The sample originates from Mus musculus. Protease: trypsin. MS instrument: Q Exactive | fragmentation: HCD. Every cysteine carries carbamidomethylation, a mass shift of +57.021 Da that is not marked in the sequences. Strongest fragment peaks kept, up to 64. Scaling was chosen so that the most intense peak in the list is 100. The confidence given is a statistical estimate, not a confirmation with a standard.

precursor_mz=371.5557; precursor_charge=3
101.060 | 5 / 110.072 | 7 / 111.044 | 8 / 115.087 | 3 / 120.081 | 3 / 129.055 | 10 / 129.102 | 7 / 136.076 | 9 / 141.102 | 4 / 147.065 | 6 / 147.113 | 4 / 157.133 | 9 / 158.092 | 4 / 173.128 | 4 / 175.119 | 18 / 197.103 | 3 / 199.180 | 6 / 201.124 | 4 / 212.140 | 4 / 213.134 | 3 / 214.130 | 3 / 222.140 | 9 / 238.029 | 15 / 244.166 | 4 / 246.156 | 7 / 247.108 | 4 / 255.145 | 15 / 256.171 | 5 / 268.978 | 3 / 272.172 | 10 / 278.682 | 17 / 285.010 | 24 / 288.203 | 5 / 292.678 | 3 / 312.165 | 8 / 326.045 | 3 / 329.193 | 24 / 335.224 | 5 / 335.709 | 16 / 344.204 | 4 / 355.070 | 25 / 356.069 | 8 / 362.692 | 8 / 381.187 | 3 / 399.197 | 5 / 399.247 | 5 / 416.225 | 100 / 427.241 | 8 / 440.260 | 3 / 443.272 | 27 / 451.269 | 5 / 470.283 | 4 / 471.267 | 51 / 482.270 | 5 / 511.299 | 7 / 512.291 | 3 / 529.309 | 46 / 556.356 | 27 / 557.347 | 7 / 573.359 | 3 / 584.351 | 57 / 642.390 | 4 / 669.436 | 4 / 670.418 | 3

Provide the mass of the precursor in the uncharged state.
Take the m/z, subtract 1.00728, multiply what remains by 3, and you get 1111.645 Da.

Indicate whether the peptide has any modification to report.
No reportable modification.

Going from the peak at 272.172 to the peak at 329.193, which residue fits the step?
Here the gap is 57.021, a match for glycine (G) with its residue mass of 57.021.

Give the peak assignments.
m/z 175.119: y1 +R
m/z 272.172: y2 +P
m/z 329.193: y3 +G
m/z 416.225: y4 +S
m/z 529.309: y5 +L
m/z 642.390: y6 +L
m/z 214.130: b2 +GR
m/z 471.267: b5 +GTV
m/z 584.351: b6 +L
m/z 292.678: b6(2+)
m/z 158.092: y1-NH3
m/z 255.145: y2-NH3
m/z 312.165: y3-NH3
m/z 399.197: y4-NH3
m/z 511.299: y5-H2O
m/z 197.103: b2-NH3
m/z 443.272: a5
m/z 556.356: a6
m/z 173.128: int. TV-CO
m/z 201.124: int. TV

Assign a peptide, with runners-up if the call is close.
GRGTVLLSGPR, 0.99

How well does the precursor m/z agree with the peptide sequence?
The calculated m/z equals 371.5560; accordingly, the error equals -0.8 ppm.

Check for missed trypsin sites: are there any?
Cleavage was missed after R2, for a total of 1.